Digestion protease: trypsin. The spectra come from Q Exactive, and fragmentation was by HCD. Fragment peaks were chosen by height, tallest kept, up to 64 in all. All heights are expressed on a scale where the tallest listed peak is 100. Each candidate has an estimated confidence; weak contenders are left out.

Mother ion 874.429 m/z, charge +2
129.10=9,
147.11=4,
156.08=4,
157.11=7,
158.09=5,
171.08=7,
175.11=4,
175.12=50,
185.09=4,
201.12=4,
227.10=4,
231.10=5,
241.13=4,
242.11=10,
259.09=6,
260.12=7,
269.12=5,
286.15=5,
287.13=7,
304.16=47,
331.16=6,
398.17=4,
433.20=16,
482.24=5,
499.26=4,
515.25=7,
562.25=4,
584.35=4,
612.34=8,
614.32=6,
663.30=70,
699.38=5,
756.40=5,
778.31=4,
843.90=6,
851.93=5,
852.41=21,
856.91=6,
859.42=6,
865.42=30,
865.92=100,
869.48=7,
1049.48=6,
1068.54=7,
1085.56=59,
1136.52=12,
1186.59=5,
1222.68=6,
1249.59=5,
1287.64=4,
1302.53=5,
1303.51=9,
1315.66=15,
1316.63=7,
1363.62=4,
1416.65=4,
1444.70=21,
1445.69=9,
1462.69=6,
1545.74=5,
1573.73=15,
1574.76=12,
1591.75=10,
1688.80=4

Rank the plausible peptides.
REVNISGITDTEEER [near certain]

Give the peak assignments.
y1-18 at 157.11; y1-17 at 158.09; y1 at 175.12; internal IS at 201.12; internal TE at 231.10; internal EE at 259.09; b2-17 at 269.12; b2 at 286.15; y2-17 at 287.13; y2 at 304.16; y3 at 433.20; b4-17 at 482.24; b4 at 499.26; y4 at 562.25; a5 at 584.35; b5 at 612.34; y5 at 663.30; b6 at 699.38; b7 at 756.40; y6 at 778.31; parent-18^2+ at 865.42; parent-17^2+ at 865.92; b8 at 869.48; y9 at 1049.48; b10-17 at 1068.54; b10 at 1085.56; y10 at 1136.52; b11 at 1186.59; y11 at 1249.59; b12 at 1315.66; y12 at 1363.62; b13 at 1444.70; y13-17 at 1445.69; y13 at 1462.69; a14 at 1545.74; b14 at 1573.73; y14 at 1591.75